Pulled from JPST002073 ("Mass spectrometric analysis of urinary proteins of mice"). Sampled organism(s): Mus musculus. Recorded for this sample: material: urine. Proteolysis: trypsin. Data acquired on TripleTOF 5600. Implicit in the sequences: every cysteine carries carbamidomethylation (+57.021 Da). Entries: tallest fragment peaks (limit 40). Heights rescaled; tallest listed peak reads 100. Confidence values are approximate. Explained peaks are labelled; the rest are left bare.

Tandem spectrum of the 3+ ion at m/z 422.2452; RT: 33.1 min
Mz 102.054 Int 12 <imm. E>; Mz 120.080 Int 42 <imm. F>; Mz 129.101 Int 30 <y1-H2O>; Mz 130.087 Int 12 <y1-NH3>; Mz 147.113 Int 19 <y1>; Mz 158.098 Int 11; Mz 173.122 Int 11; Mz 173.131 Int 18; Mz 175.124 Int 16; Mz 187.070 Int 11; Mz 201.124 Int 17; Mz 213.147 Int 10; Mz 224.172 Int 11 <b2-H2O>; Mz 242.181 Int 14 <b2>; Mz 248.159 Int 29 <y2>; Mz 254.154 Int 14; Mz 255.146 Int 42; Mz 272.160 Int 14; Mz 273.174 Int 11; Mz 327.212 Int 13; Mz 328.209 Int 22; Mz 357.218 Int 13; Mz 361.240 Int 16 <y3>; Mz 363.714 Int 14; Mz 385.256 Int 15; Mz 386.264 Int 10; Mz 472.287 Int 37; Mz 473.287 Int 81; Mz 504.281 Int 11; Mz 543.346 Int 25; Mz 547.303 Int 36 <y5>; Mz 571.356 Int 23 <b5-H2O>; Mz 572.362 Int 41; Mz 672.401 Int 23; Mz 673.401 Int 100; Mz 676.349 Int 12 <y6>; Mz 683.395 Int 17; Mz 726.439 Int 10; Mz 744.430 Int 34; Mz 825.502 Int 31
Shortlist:
* LKLSFEGELTK (99%)
Calculated mass: 1263.7075 Da
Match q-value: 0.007
From protein: Pigment epithelium-derived factor (Serpinf1, P97298)
Location: 316-326
Protein's organism: Mus musculus
Stretches of unproven order: L1-K2, L3-F5, G7-E8